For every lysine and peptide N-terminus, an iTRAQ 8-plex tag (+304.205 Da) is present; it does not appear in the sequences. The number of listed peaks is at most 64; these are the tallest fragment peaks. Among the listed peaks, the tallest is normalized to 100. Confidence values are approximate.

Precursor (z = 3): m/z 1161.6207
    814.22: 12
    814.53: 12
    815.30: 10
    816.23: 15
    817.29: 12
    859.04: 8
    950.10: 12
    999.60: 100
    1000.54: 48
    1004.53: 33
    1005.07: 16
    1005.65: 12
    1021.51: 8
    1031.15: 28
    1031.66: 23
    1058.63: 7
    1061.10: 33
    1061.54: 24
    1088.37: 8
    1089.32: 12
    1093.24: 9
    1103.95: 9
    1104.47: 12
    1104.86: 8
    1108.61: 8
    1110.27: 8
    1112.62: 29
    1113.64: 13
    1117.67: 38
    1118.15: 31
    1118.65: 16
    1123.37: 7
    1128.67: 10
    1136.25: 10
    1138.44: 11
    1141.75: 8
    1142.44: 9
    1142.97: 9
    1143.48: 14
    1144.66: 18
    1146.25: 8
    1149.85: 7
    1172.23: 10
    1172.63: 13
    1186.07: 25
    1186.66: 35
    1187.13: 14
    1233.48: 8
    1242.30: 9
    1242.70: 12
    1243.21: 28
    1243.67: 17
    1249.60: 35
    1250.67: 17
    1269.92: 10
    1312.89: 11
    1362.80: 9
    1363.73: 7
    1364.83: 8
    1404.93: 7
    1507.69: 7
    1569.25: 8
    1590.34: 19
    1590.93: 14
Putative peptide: FNKEQQNAFYEILHLPNLNEEQR (prob. 90%)
Chemical formula: C142[13C]14H240N42[15N]2O46 | Monoisotopic mass: 3481.8204 Da | Mass error: +5.7 ppm | Matched intensity: 40% | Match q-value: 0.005 | Source protein: Immunoglobulin G-binding protein A (spa, P38507) | Location: 216-238
Peak labels:
    814.22: 12 "?"
    814.53: 12 "?"
    815.30: 10 "?"
    816.23: 15 "?"
    817.29: 12 "?"
    859.04: 8 "?"
    950.10: 12 "?"
    999.60: 100 "y8"
    1000.54: 48 "y8+i"
    1004.53: 33 "b11(2+)"
    1005.07: 16 "?"
    1005.65: 12 "?"
    1021.51: 8 "?"
    1031.15: 28 "?"
    1031.66: 23 "?"
    1058.63: 7 "?"
    1061.10: 33 "b12(2+) or b21(3+)"
    1061.54: 24 "?"
    1088.37: 8 "?"
    1089.32: 12 "?"
    1093.24: 9 "?"
    1103.95: 9 "?"
    1104.47: 12 "?"
    1104.86: 8 "?"
    1108.61: 8 "?"
    1110.27: 8 "?"
    1112.62: 29 "y9"
    1113.64: 13 "y9+i"
    1117.67: 38 "b13(2+)"
    1118.15: 31 "?"
    1118.65: 16 "?"
    1123.37: 7 "?"
    1128.67: 10 "?"
    1136.25: 10 "?"
    1138.44: 11 "?"
    1141.75: 8 "?"
    1142.44: 9 "?"
    1142.97: 9 "?"
    1143.48: 14 "?"
    1144.66: 18 "?"
    1146.25: 8 "?"
    1149.85: 7 "?"
    1172.23: 10 "?"
    1172.63: 13 "?"
    1186.07: 25 "b14(2+)"
    1186.66: 35 "?"
    1187.13: 14 "?"
    1233.48: 8 "?"
    1242.30: 9 "?"
    1242.70: 12 "b15(2+)"
    1243.21: 28 "?"
    1243.67: 17 "?"
    1249.60: 35 "y10"
    1250.67: 17 "y10+i"
    1269.92: 10 "?"
    1312.89: 11 "?"
    1362.80: 9 "y11"
    1363.73: 7 "y11+i"
    1364.83: 8 "?"
    1404.93: 7 "b18(2+)"
    1507.69: 7 "?"
    1569.25: 8 "?"
    1590.34: 19 "?"
    1590.93: 14 "b21(2+)"

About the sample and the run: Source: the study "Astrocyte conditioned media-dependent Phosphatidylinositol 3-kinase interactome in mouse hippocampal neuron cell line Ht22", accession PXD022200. organism=Mus musculus. The study asks which proteins bind neuronal PI3K in response to astrocyte-secreted signals. Sample conditions: strain: Ht22; material: cells; extract: PI3K p85 immunoprecipitate; mixed channels: astrocyte conditioned media x3, cell-free media x3, blocking-peptide negative control. The sample was digested using trypsin. The spectra come from Orbitrap Fusion, and fragmentation was by CID. Fragment tolerance: 0.5 m/z.